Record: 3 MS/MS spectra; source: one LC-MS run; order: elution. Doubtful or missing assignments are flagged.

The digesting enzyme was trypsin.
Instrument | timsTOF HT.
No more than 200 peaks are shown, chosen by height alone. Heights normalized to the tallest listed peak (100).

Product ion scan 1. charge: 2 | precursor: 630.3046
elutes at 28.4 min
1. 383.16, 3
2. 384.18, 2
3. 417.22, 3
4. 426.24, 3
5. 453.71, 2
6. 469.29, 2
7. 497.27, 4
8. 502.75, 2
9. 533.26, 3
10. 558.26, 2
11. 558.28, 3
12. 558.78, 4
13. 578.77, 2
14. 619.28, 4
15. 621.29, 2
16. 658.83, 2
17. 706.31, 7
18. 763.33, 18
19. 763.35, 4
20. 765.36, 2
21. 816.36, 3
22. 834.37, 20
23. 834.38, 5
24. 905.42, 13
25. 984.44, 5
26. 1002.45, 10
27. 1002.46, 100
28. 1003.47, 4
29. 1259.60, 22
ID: SGLPAAGSSN[+0.9840]NQR, 90%
Mods: deamidation on N10
Matched peaks:
417.22 y3
426.24 b5
497.27 b6
558.28 y11^2
558.78 y11^2 iso1
619.28 y5
621.29 prec-H2O^2
706.31 y6
763.33 y7
816.36 y8-H2O
834.37 y8
905.42 y9
984.44 y10-H2O
1002.46 y10
1003.47 y10 iso1
1259.60 prec

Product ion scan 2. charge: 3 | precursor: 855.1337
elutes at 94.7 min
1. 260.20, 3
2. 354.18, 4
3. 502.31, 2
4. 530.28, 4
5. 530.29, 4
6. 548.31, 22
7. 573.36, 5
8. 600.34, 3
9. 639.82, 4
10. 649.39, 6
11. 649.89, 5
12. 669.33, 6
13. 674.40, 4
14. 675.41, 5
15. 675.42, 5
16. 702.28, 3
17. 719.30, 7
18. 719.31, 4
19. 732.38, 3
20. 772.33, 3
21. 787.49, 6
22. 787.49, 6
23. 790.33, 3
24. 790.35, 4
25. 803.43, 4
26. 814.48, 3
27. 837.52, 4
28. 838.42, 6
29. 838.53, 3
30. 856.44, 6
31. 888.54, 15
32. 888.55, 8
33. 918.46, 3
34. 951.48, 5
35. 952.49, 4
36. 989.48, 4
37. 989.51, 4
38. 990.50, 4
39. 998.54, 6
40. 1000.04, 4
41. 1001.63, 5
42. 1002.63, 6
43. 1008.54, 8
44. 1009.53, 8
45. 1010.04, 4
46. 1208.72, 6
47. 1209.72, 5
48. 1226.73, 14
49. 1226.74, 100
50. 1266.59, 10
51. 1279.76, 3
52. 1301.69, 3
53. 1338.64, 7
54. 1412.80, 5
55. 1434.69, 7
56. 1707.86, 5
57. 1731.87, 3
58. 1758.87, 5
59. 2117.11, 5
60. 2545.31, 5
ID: LLGYTPSAN[+0.9840]AYNAPQLTLTLAELK, 90%; alternatively LLGYTPSANAYN[+0.9840]APQLTLTLAELK, 5%
Mods: deamidation on N9
Matched peaks, taking the likeliest candidate:
260.20 y2
530.29 b5-H2O
548.31 b5
573.36 y5
649.39 y12^2
649.89 y12^2 iso1
674.40 y6
732.38 b7
787.49 y7
803.43 b8
888.54 y8
918.46 b9
951.48 y18-NH3^2
989.48 b10
1000.04 y19-NH3^2
1001.63 y9
1002.63 y9 iso1
1008.54 y19^2
1208.72 y11-H2O
1209.72 y11-H2O iso1
1226.74 y11
1266.59 b12
1279.76 y12-H2O
1434.69 b14
1758.87 b17-H2O
2117.11 y20

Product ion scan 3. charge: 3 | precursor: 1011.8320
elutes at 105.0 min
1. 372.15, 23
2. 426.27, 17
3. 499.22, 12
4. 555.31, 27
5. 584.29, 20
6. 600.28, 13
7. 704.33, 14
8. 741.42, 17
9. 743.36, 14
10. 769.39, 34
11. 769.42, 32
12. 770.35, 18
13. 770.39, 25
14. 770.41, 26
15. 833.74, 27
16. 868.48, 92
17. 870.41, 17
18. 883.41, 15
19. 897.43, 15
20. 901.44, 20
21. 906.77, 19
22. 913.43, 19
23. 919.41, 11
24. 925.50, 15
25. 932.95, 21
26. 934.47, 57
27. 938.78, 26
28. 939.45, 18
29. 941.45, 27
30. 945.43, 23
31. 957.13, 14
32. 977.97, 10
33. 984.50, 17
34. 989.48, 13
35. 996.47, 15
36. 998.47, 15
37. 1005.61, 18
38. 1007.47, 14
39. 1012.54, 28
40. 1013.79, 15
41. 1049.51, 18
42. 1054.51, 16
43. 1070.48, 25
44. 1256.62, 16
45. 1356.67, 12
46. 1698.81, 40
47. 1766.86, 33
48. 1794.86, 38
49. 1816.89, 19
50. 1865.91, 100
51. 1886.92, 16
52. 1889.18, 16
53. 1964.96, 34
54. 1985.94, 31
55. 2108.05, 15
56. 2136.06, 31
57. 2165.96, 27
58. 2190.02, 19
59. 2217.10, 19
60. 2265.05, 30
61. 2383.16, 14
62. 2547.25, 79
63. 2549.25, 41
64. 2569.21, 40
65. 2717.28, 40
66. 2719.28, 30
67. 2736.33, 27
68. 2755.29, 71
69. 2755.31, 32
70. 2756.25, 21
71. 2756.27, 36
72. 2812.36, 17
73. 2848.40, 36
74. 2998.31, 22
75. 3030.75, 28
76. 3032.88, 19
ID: GLALAEDVVGSAGDLFDYAVNGVQNAADLF plus a sodium ion in place of a proton (+21.982 Da), site not determined, 40%
Matched peaks:
426.27 b5
555.31 b6
741.42 a8
769.42 b8
868.48 b9
925.50 b10
934.47 y9
1985.94 b20
2165.96 y21
2265.05 y22
2569.21 b26
2755.29 b28
2756.27 b28 iso1